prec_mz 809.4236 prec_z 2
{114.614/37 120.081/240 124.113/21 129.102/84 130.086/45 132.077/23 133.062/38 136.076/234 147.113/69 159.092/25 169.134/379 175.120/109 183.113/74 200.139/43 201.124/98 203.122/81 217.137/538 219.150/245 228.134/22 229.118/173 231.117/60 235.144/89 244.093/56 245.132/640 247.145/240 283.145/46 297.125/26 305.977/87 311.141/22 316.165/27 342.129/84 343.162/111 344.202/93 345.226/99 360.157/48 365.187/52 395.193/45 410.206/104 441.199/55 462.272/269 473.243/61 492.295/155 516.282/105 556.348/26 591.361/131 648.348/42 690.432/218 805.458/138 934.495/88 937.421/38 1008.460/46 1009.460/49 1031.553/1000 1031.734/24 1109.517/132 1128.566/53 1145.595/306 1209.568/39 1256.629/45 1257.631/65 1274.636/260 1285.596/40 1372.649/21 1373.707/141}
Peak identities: 175.120: y1 +R, 345.226: y3 +GL, 492.295: y4 +F, 591.361: y5 +V, 690.432: y6 +V, 805.458: y7 +D, 934.495: y8 +E, 1031.553: y9 +P, 516.282: y9 2+, 1145.595: y10 +N, 1274.636: y11 +E, 1373.707: y12 +V, 245.132: b2 +LM, 344.202: b3 +V, 473.243: b4 +E, 1128.566: y10-NH3, 1256.629: y11-H2O, 1009.460: b9-H2O, 1109.517: b10-NH3, 217.137: a2, 201.124: int VE-CO, 203.122: int MV-CO, 229.118: int VE, 231.117: int MV, 244.093: int EN, 342.129: int PED, 343.162: int VEN, 360.157: int MVE, 441.199: int PEDV, 120.081: immonium F, 1257.631: y11-H2O M+1
Interpretation: LMVENPEDVVFGLR
Confidence in the match: 90%
Also possible: n/a
PTMs: none; Molecular formula: C72H116N18O22S; Explained intensity: 67%; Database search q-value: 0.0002; Source protein: Ion-translocating oxidoreductase complex subunit C (rnfC, Q18AZ5); Neutral mass: 1616.833 Da; Stretches of unproven order: L1-M2, G12-L13
Another precursor seems to contribute: VFYVTAEC[Carbamidomethyl]WPFAK, charge 2, m/z 809.39; its peaks: 147.113: y1, 247.145: b2, 410.206: b3, 462.272: y4, 648.348: y5, 937.421: y7, 1008.460: y8

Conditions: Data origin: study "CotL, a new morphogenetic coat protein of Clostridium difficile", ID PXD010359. In terms of species, the sample is from Clostridioides difficile 630. Sample conditions: strain: 630; material: spores; extract: total spore proteins, urea 8 M. The proteins had been digested by trypsin. Run on Q Exactive HF, fragmented with HCD.